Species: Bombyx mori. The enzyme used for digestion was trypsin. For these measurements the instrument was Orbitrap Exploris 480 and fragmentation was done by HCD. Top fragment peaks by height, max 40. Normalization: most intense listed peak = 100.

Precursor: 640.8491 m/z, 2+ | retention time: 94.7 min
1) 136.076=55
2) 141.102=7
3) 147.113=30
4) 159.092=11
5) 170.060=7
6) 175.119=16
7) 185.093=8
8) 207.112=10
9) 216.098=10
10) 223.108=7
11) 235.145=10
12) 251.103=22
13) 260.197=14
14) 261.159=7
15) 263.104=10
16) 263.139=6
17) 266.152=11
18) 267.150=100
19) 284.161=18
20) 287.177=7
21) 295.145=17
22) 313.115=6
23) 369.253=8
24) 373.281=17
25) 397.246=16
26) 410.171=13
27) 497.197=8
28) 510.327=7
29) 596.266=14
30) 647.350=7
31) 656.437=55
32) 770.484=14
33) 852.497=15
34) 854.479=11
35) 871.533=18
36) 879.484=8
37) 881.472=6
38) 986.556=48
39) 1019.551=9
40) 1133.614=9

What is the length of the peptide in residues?
The peptide is 11 residues long.

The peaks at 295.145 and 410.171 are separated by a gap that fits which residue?
The residue matching the gap of 115.026 is aspartate (D), residue mass 115.027.

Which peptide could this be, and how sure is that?
* FFDTNPSVILK	0.99

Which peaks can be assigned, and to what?
y1 (147.113) | y2 (260.197) | y3 (373.281) | y6 (656.437) | y7 (770.484) | y8 (871.533) | y9 (986.556) | y10 (1133.614) | b2 (295.145) | b3 (410.171) | a2 (267.150) | int(PS) (185.093) | int(TN) (216.098) | int(FD) (263.104) | int(PSV-H2O) (266.152) | int(PSV) (284.161) | int(PSVI) (397.246) | int(PSVIL) (510.327)

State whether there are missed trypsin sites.
Missed cleavages: none.

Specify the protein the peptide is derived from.
TOG domain-containing protein (A0A8R2C6M2), residues 1225 to 1235.